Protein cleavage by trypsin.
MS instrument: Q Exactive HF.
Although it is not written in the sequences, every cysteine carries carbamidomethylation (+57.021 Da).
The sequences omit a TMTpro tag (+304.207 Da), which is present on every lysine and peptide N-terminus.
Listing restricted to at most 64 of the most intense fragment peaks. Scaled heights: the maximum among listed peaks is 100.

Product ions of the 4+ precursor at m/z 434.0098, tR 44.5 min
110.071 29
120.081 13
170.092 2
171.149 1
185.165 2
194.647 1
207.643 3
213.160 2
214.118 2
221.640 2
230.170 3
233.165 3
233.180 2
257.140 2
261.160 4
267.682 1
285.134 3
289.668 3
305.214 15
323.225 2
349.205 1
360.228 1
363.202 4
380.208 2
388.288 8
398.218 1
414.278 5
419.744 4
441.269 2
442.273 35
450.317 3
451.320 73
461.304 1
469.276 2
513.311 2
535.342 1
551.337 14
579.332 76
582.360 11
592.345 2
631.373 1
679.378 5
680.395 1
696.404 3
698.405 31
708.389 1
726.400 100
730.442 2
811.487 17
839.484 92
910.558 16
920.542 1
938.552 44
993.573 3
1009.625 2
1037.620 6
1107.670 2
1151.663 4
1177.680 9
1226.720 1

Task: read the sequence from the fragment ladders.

The precursor m/z of 434.0098 at charge 4+ translates to a neutral mass of 1732.010 Da.

y series | from C-terminus | start H2O + H+ (19.018):
y1 451.320: +432.302 = K(+304.21)
y2 582.360: +131.040 = M
y3 696.404: +114.044 = N
Delta mass, final y ion to intact peptide (MH+): 1036.61 = a stretch that the mass alone does not identify

Here is the b series, read from the N-terminus and starting from a proton (1.007):
b1 442.273: +441.266 = H with the terminal +304.21
b2 579.332: +137.059 = H
b3 726.400: +147.068 = F
b4 839.484: +113.084 = L/I
b5 938.552: +99.068 = V
b6 1037.620: +99.068 = V
b7 1151.663: +114.043 = N
What is left from the last b ion to MH+ less water: 563.34 = a mass that would fit K(+304.21) + M

So the match is HHFLVVNMK, and its mass works out to 1732.010 Da. Telling L from I takes more than these masses.

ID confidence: 99%
Matched peaks:
  726.400 b3
  839.484 b4
  579.332 b2
  451.320 y1
  938.552 b5
  442.273 b1
  698.405 a3
  110.071 imm H
  811.487 a4
  910.558 a5
  305.214 whole tag
  551.337 a2
  120.081 imm F
  582.360 y2
  1037.620 b6
  679.378 y3-17
  414.278 a1
  261.160 internal FL
  1151.663 b7
  696.404 y3
  285.134 internal HF
  233.165 internal FL-28
  1009.625 a6
  221.640 b1^2+
  185.165 internal LV-28
  213.160 internal LV
  257.140 internal HF-28
  214.118 internal VN
  398.218 internal HFL
  360.228 internal FLV
  920.542 b5-18
  708.389 b3-18